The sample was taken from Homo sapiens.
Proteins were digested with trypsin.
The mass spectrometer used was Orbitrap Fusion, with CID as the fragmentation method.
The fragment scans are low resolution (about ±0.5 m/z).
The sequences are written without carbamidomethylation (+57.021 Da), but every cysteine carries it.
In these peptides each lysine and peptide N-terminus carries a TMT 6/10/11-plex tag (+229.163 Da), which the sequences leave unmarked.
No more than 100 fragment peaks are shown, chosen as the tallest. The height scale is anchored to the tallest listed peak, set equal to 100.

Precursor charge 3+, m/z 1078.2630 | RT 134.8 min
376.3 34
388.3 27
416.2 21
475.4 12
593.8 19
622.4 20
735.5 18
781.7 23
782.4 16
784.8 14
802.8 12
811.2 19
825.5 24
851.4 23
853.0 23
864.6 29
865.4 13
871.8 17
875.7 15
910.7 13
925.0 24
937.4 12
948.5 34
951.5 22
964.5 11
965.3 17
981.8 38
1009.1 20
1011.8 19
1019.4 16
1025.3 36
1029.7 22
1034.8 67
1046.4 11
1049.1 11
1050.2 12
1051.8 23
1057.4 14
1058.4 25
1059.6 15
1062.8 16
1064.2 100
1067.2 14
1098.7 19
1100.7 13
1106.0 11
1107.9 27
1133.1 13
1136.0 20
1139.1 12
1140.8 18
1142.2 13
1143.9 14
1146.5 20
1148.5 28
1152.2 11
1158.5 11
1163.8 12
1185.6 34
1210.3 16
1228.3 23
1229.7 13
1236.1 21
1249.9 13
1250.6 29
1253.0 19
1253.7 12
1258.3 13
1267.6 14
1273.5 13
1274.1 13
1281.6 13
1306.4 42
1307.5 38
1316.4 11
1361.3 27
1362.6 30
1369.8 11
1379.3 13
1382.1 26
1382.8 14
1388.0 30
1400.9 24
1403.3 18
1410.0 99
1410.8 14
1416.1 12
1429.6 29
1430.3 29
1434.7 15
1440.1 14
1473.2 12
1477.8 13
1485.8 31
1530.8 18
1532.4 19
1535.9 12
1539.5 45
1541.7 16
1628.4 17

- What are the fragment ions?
  * 376.3 = y1
* 388.3 = a2
* 416.2 = b2
* 475.4 = y2
* 622.4 = y3
* 735.5 = y4
* 781.7 = b12++
* 825.5 = b6
* 864.6 = y5
* 865.4 = y5 M+1
* 951.5 = y6
* 964.5 = y15++
* 1098.7 = y7
* 1185.6 = y8 or b20++
* 1249.9 = b21++
* 1306.4 = b22++
* 1369.8 = y10-NH3
* 1429.6 = b24++
* 1485.8 = y11

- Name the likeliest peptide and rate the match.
  SVPNTPLRPNQQSVVNSSFSELFVK (99%)

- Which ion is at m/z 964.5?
  m/z 964.5, ion y15++, the last 15 residues (QQSVVNSSFSELFVK), charge 2+.